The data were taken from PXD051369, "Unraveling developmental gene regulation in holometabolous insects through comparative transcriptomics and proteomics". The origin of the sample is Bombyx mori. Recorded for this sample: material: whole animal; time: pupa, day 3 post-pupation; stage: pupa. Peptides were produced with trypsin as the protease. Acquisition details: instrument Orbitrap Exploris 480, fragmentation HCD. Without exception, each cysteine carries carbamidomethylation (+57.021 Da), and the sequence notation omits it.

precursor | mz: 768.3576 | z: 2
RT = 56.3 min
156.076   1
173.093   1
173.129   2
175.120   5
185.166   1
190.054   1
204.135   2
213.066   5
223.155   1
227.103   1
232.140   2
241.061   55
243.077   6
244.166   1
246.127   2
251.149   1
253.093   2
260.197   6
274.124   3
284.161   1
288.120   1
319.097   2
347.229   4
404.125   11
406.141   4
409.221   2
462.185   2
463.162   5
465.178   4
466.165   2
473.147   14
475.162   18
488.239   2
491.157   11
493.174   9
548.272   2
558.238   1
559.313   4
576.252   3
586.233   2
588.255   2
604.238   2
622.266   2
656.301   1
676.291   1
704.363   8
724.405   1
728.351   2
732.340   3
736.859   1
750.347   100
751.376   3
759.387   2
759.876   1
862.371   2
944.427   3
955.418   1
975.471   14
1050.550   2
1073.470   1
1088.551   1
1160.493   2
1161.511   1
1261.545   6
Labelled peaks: 175.120 is y_1 +R | 232.140 is y_2 +G | 975.471 is y_9 | 488.239 is y_9^2 | 1088.551 is y_10 +L | 173.093 is b_2 +TA | 288.120 is b_3 +D
Match: TADCLPCQSALSGR 90%
PTMs: only the fixed ones
Formula: C60H102N20O23S2
Monoisotopic mass: 1534.6868 Da
Error: +9.0 ppm
Backbone bonds with an ion: 6 of 13
Protein match: Netrin receptor UNC5 (A0A8R2AJZ0)
Taxon: Bombyx mori
Neutral mass: 1534.701 Da
Stretches of unproven order: T1-A2, P6-S12